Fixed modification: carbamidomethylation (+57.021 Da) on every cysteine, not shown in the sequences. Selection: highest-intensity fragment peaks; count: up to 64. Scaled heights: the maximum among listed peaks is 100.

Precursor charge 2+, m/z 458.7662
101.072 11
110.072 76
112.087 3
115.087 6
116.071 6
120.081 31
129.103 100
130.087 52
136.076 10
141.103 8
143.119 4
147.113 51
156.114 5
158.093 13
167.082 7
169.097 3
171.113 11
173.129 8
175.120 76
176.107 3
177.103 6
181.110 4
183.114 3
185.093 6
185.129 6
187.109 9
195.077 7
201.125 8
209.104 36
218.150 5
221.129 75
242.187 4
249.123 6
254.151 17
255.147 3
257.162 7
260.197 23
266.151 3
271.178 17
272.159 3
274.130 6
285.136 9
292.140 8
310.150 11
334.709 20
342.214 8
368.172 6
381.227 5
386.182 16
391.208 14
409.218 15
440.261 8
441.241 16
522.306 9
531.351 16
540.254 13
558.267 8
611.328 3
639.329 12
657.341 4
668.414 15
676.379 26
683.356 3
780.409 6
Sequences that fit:
  TFHATVIK (confidence 95%)
Modified residues: none
Theoretical neutral mass: 915.5178 Da
Precursor mass error: +0.0 ppm
Explained intensity: 66%
From protein: Saccharopine dehydrogenase [NADP(+), L-glutamate-forming] (NCU03748, F5HDY3)
Location: 80-87
Precursor neutral mass: 915.518 Da
Termini: one end was not made by the enzyme
Assigned peaks:
101.072 11 unassigned
110.072 76 H immonium
112.087 3 unassigned
115.087 6 unassigned
116.071 6 unassigned
120.081 31 F immonium
129.103 100 y1-H2O
130.087 52 y1-NH3
136.076 10 unassigned
141.103 8 unassigned
143.119 4 unassigned
147.113 51 y1
156.114 5 unassigned
158.093 13 unassigned
167.082 7 unassigned
169.097 3 unassigned
171.113 11 unassigned
173.129 8 int TV-CO
175.120 76 unassigned
176.107 3 unassigned
177.103 6 unassigned
181.110 4 int HA-CO
183.114 3 int TV-H2O
185.093 6 unassigned
185.129 6 unassigned
187.109 9 unassigned
195.077 7 unassigned
201.125 8 int TV
209.104 36 int HA
218.150 5 unassigned
221.129 75 a2
242.187 4 y2-H2O
249.123 6 b2
254.151 17 int ATV-H2O
255.147 3 unassigned
257.162 7 unassigned
260.197 23 y2
266.151 3 unassigned
271.178 17 unassigned
272.159 3 int ATV
274.130 6 unassigned
285.136 9 int FH
292.140 8 int HAT-H2O
310.150 11 int HAT
334.709 20 y6²⁺
342.214 8 unassigned
368.172 6 b3-H2O
381.227 5 unassigned
386.182 16 b3
391.208 14 unassigned
409.218 15 int HATV
440.261 8 unassigned
441.241 16 unassigned
522.306 9 unassigned
531.351 16 y5
540.254 13 b5-H2O
558.267 8 b5
611.328 3 unassigned
639.329 12 b6-H2O
657.341 4 b6
668.414 15 y6
676.379 26 unassigned
683.356 3 unassigned
780.409 6 unassigned

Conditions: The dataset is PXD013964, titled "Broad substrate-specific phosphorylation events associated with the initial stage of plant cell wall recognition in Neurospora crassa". Species sampled: Neurospora crassa. The sample was digested using trypsin. Instrument: Q Exactive.